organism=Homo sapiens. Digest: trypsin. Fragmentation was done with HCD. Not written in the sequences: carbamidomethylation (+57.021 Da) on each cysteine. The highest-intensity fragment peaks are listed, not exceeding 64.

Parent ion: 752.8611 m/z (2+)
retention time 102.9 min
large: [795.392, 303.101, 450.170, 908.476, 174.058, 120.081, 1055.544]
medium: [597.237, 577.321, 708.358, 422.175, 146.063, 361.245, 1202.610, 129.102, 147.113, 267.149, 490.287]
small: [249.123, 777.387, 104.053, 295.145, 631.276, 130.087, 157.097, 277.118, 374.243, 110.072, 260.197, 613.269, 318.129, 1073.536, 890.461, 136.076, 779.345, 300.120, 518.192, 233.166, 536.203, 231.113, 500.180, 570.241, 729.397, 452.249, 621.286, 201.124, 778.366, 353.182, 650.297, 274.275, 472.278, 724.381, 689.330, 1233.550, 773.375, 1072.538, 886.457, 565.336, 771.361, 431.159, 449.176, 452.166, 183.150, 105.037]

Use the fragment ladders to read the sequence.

The precursor, m/z 752.8611 with charge state 2+, has neutral mass 1503.708 Da.

y ions: C-terminus first, starting mass water plus a proton (19.018):
y1 147.113: +128.095 = K
y2 260.197: +113.084 = L/I
y3 361.245: +101.048 = T
y4 490.287: +129.042 = E
y5 577.321: +87.034 = S
y6 708.358: +131.037 = M
y7 795.392: +87.034 = S
y8 908.476: +113.084 = L/I
y9 1055.544: +147.068 = F
y10 1202.610: +147.066 = F
Intact peptide (MH+) less the final y ion: 302.10 = a gap that this step does not resolve

b series, read from the N-terminus, beginning at a proton (1.007):
b1 174.058: +173.051 = M with the terminal +42.01
b2 303.101: +129.043 = E
b3 450.170: +147.069 = F
b4 597.237: +147.067 = F

The peptide [+42.0106]-MEFFISMSETIK is the match, with a theoretical mass of 1503.699 Da. These steps cannot tell L from I.

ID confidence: 0.99
Peak identities: 795.392 y7; 303.101 b2; 450.170 b3; 908.476 y8; 174.058 b1; 120.081 immonium F; 1055.544 y9; 597.237 b4; 577.321 y5; 708.358 y6; 422.175 a3; 146.063 a1; 361.245 y3; 1202.610 y10; 129.102 y1-H2O; 147.113 y1; 267.149 internal FF-CO; 490.287 y4; 249.123 internal EF-CO; 777.387 y7-H2O; 104.053 immonium M; 295.145 internal FF; 130.087 y1-NH3; 277.118 internal EF; 260.197 y2; 318.129 internal SET; 890.461 y8-H2O; 779.345 b6-H2O; 300.120 internal SET-H2O; 201.124 internal IS; 778.366 y7-NH3; 472.278 y4-H2O